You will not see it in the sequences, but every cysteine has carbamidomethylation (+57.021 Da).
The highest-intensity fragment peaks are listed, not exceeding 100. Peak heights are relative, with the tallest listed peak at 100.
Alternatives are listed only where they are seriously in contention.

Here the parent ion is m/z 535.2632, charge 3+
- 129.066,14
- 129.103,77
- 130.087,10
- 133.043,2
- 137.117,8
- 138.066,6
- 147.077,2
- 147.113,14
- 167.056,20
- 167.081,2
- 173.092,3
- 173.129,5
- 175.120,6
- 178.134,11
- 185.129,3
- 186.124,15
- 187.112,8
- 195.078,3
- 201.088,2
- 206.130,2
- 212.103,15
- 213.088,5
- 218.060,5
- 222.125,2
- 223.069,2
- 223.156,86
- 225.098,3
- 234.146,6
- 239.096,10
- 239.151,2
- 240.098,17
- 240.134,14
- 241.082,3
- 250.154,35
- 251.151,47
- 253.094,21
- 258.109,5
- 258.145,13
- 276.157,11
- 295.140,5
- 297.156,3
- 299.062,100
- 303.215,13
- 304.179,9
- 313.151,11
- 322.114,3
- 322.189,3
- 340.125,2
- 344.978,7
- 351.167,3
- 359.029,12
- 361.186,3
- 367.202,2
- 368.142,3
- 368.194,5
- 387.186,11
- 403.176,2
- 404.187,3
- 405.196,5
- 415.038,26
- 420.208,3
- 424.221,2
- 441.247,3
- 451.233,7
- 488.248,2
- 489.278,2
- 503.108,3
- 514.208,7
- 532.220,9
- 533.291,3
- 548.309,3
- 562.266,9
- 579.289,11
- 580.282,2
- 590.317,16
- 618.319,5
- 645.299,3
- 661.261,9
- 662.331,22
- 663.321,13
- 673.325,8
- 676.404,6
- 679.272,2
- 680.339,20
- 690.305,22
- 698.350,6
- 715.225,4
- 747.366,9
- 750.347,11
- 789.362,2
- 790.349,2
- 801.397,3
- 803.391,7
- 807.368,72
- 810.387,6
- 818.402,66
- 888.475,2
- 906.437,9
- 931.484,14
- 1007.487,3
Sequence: EQKPNTVGCGKEEK, very high
PTMs: only the fixed ones | Calculated mass: 1602.7672 Da
Peak annotations: 129.103: y1-H2O, 130.087: y1-NH3, 133.043: imm. C(cam), 147.113: y1, 240.098: b2-H2O, 241.082: b2-NH3, 258.109: b2, 258.145: y2-H2O, 276.157: y2, 295.140: int PNT-H2O, 313.151: int PNT, 368.194: b3-H2O, 387.186: y3-H2O, 403.176: int GCGK, 404.187: y7 2+, 405.196: y3, 441.247: int KPNT, 533.291: y4, 579.289: b5-H2O, 580.282: b5-NH3, 590.317: y5, 680.339: b6-H2O, 698.350: b6, 750.347: y6, 789.362: y7-H2O, 790.349: y7-NH3, 807.368: y7, 906.437: y8, 1007.487: y9

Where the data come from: The sample is from Homo sapiens. Sample conditions: material: eutopic endometrial stromal cells; method: SILAC spike-in standard, Q Exactive LC-MS/MS. Digestion of the proteins employed trypsin. For these spectra the fragmentation method was HCD.